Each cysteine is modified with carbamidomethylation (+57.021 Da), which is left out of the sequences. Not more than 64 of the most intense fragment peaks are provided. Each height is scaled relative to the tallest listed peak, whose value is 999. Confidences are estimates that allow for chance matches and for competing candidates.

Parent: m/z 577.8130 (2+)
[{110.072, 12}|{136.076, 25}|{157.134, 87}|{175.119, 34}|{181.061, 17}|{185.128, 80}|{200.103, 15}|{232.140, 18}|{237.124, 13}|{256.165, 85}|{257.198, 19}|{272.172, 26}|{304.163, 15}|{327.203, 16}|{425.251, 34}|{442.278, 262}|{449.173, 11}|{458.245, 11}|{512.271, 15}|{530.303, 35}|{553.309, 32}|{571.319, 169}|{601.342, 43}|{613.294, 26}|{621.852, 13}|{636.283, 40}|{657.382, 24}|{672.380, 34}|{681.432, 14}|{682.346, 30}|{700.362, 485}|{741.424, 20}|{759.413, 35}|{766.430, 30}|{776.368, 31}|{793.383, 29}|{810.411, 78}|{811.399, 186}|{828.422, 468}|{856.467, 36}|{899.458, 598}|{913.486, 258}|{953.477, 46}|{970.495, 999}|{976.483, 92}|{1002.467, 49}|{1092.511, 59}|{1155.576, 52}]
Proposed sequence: AIAAQEEPLGR
Confidence in the match: 0.99
Not ruled out: none close
Modified residues: none
Error: +2.0 ppm
Explained intensity: 76%
Bonds covered: 8 of 10
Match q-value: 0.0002
Protein: glutamate-5-semialdehyde dehydrogenase (CHLRE_03g146527v5, A0A2K3DVH9)
Taxon: Chlamydomonas reinhardtii
Measured neutral mass: 1153.611 Da
Order taken from the database: A1-I2, P8-L9
Annotated peaks:
[{110.072, 12} ?|{136.076, 25} ?|{157.134, 87} a2|{175.119, 34} y1|{181.061, 17} ?|{185.128, 80} b2|{200.103, 15} internal AQ|{232.140, 18} y2|{237.124, 13} ?|{256.165, 85} b3|{257.198, 19} ?|{272.172, 26} ?|{304.163, 15} ?|{327.203, 16} b4|{425.251, 34} y4-NH3|{442.278, 262} y4|{449.173, 11} ?|{458.245, 11} ?|{512.271, 15} ?|{530.303, 35} ?|{553.309, 32} y5-H2O|{571.319, 169} y5|{601.342, 43} ?|{613.294, 26} ?|{621.852, 13} ?|{636.283, 40} ?|{657.382, 24} ?|{672.380, 34} ?|{681.432, 14} ?|{682.346, 30} y6-H2O|{700.362, 485} y6|{741.424, 20} ?|{759.413, 35} ?|{766.430, 30} ?|{776.368, 31} ?|{793.383, 29} ?|{810.411, 78} ?|{811.399, 186} y7-NH3|{828.422, 468} y7|{856.467, 36} ?|{899.458, 598} y8|{913.486, 258} ?|{953.477, 46} y9-NH3|{970.495, 999} y9|{976.483, 92} ?|{1002.467, 49} ?|{1092.511, 59} ?|{1155.576, 52} ?]

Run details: The sample originates from Chlamydomonas reinhardtii. Recorded for this sample: material: cells, membrane-enriched pellet; treatment: UV-B; time: 16 h; medium: High Salt Medium. The protease here was trypsin. Acquired on Q Exactive HF.